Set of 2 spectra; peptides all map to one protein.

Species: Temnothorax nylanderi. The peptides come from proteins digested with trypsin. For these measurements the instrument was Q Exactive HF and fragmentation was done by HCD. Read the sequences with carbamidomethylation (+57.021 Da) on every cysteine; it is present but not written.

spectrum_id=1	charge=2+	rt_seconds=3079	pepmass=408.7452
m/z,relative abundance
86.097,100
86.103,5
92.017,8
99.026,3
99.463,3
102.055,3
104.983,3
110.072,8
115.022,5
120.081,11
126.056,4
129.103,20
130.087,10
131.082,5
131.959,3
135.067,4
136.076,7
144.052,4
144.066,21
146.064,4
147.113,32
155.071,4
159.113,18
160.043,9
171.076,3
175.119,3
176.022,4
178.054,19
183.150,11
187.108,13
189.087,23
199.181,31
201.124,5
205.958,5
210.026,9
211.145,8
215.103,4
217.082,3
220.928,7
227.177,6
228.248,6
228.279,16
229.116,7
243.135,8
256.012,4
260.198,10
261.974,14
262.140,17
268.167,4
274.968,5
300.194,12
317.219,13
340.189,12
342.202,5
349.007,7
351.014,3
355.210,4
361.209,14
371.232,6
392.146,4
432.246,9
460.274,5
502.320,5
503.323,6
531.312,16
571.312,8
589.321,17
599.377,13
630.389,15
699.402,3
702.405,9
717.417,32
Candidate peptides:
- VSVVDGLK: very high
What each peak is:
| m/z | ion |
|---|---|
| 86.097 | immonium L/I |
| 717.417 | y7 |
| 147.113 | y1 |
| 129.103 | y1-H2O |
| 159.113 | a2 |
| 531.312 | y5 |
| 630.389 | y6 |
| 187.108 | b2 |
| 317.219 | y3 |
| 300.194 | y3-NH3 |
| 260.198 | y2 |
| 130.087 | y1-NH3 |
| 432.246 | y4 |
| 268.167 | b3-H2O |
| 699.402 | y7-H2O |

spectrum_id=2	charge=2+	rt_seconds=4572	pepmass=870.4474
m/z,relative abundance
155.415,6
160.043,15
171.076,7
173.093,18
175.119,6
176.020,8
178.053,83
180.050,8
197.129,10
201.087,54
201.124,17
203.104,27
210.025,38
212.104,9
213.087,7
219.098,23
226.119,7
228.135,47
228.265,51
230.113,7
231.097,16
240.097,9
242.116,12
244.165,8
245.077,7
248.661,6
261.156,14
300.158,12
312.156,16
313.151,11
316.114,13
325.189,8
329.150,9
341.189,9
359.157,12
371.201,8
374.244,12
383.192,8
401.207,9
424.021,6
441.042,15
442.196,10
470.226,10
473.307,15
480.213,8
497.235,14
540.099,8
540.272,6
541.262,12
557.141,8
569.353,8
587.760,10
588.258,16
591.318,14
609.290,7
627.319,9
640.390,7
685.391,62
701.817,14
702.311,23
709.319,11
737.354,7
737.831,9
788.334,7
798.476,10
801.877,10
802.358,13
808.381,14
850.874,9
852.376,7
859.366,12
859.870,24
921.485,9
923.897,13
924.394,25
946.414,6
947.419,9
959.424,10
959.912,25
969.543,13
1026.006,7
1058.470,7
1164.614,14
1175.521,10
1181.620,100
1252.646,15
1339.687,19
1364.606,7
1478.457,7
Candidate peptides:
- AEVTSAPDGNLPDVLNK: very high
What each peak is:
| m/z | ion |
|---|---|
| 1181.620 | y11 |
| 685.391 | y6 |
| 201.087 | b2 |
| 924.394 | b10-H2O |
| 1339.687 | y13 |
| 173.093 | a2 |
| 312.156 | internal PDV |
| 1252.646 | y12 |
| 473.307 | y4 |
| 497.235 | internal PDGNL |
| 591.318 | y11^2 |
| 261.156 | y2 |
| 969.543 | y9 |
| 374.244 | y3 |
| 541.262 | b6-H2O |
| 300.158 | b3 |
| 470.226 | b5-H2O |
| 798.476 | y7 |
| 401.207 | b4 |
| 383.192 | b4-H2O |
| 325.189 | internal NLP |

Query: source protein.
Centromere-associated protein E isoform X1 (LOC112452028, A0A6J1PEB3, Temnothorax curvispinosus).

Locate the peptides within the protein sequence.
VSVVDGLK (71-78), AEVTSAPDGNLPDVLNK (138-154).

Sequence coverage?
Out of 552 residues, 25; that is 5%.